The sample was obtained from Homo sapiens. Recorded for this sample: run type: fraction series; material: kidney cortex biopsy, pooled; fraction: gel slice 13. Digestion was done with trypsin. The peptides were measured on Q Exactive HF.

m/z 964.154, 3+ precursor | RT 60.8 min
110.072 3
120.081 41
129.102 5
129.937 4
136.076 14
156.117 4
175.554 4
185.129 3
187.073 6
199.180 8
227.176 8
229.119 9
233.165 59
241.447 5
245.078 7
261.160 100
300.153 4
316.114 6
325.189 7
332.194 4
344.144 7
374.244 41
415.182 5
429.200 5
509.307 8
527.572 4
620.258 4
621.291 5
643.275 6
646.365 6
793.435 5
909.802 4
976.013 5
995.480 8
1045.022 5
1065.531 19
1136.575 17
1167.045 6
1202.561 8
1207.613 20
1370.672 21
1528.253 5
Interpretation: LFLLADEVYQDNVYAAGSQFHSFKK
Assignment confidence: 99%
Molecular formula: C135H196N32O39; Monoisotopic mass: 2889.4337 Da; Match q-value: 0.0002; From protein: Alanine aminotransferase 1 (GPT, P24298); Position in protein: 267-291; Observed mass: 2889.440 Da
Annotation: 261.160 [b2] | 233.165 [a2] | 120.081 [imm F] | 374.244 [b3] | 1370.672 [y12] | 1207.613 [y11] | 1065.531 [y9] | 1136.575 [y10] | 136.076 [imm Y] | 229.119 [int EV] | 199.180 [int LL-CO] | 509.307 [y4] | 1202.561 [y21++] | 995.480 [y17++] | 227.176 [int LL] | 245.078 [int DE] | 344.144 [int DEV] | 316.114 [int ADE] | 187.073 [int AD] | 646.365 [y5] | 1167.045 [y20++] | 415.182 [int ADEV] | 429.200 [int LADE] | 793.435 [y6] | 1045.022 [y18++] | 129.102 [y1-H2O] | 300.153 [int LAD] | 185.129 [int LA] | 110.072 [imm H]